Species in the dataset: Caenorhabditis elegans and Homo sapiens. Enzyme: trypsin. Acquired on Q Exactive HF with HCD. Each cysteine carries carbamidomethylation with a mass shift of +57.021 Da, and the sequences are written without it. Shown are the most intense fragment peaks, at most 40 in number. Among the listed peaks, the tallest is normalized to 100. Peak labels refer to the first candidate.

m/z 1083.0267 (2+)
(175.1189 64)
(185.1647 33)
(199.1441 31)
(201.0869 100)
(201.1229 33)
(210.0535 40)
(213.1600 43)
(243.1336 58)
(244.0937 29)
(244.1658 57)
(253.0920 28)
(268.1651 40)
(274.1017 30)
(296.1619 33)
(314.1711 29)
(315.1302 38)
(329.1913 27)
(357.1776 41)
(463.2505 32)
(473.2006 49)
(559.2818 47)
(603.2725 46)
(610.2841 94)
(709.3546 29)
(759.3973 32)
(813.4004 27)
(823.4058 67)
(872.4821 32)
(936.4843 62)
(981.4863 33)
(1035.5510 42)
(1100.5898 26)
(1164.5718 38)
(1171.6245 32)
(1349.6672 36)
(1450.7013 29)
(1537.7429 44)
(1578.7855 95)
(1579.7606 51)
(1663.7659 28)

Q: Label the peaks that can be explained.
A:
  201.0869 b2
  296.1619 b3-H2O
  314.1711 b3
  315.1302 internal-ENA
  357.1776 internal-LEN
  463.2505 y5
  610.2841 y6
  709.3546 y7
  759.3973 y8-CH4SO
  823.4058 y8
  872.4821 y9-CH4SO
  936.4843 y9
  1035.5510 y10
  1100.5898 y11-CH4SO
  1164.5718 y11
  1171.6245 y12-CH4SO
  1349.6672 y13
  1450.7013 y14
  1537.7429 y15

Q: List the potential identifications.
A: EALENASTNAEVLNVM(+15.99)GTASK, probability 99%

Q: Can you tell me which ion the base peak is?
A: mz=201.0869; ion=b2; description=the first 2 residues (EA), charge 1+

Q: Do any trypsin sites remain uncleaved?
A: Missed sites: 0.